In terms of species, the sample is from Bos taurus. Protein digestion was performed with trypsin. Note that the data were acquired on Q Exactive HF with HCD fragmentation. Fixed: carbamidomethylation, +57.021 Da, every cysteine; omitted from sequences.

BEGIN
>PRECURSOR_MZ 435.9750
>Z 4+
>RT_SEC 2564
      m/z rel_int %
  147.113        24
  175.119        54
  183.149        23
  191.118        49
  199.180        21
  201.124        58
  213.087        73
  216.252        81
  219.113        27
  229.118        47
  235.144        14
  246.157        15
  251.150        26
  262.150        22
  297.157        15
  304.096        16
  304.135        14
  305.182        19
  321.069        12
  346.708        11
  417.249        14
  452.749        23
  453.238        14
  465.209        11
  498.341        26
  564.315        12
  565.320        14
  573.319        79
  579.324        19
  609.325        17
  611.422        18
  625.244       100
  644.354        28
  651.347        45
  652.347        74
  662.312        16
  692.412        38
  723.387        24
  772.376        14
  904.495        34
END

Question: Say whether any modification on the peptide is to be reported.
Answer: Modifications to report: none.

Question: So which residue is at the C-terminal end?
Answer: Lysine, i.e. K.

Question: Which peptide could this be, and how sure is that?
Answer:
1. KAHEILPDLVCCSAK, 99%

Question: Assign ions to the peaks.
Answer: 147.113 = y1, 201.124 = y2-17, 305.182 = y3, 346.708 = b6^2, 452.749 = b8^2, 465.209 = y4, 579.324 = b5, 625.244 = y5, 692.412 = b6, 904.495 = b8

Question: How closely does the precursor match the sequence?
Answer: By calculation the m/z is 435.9747, which means an error of +0.6 ppm.

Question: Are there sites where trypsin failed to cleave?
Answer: Missed cleavage count: 1; located after K1.

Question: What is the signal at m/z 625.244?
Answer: The identity of the m/z 625.244 peak is y5: the last 5 residues (CCSAK), charge 1+.